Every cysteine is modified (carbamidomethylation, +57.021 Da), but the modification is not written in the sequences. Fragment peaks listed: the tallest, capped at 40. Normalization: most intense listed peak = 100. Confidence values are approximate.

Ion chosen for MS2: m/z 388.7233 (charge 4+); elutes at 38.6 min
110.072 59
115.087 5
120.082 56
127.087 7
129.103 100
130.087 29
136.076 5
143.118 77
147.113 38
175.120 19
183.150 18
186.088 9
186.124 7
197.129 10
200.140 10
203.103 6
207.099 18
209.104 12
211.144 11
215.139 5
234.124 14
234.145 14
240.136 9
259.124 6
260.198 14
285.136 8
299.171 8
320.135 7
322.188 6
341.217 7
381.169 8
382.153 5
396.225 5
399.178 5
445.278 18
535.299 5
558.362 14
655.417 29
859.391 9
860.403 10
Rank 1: GLNFHAEKPLANLK (confidence 0.90)
Mods: none
Molecular formula: C71H114N20O19
Backbone bonds with an ion: 5 of 13
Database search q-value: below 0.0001
Source protein: Phosphomannomutase/phosphoglucomutase (HMPREF9195_00748, A0AA87TFE5)
Identified fragments: 110.072 (imm H), 120.082 (imm F), 129.103 (y_1-H2O), 130.087 (y_1-NH3), 143.118 (a_2), 147.113 (y_1), 183.150 (int. PL-CO), 186.088 (int. AN), 209.104 (int. HA), 211.144 (int. PL), 260.198 (y_2), 285.136 (int. FH), 299.171 (int. LAN), 396.225 (int. PLAN), 399.178 (int. NFH), 445.278 (y_4), 558.362 (y_5), 655.417 (y_6)

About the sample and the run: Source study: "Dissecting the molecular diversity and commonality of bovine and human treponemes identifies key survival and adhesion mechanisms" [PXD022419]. Recorded for this sample: material: cell pellet. The enzyme used for digestion was trypsin. Acquisition was done on Q Exactive.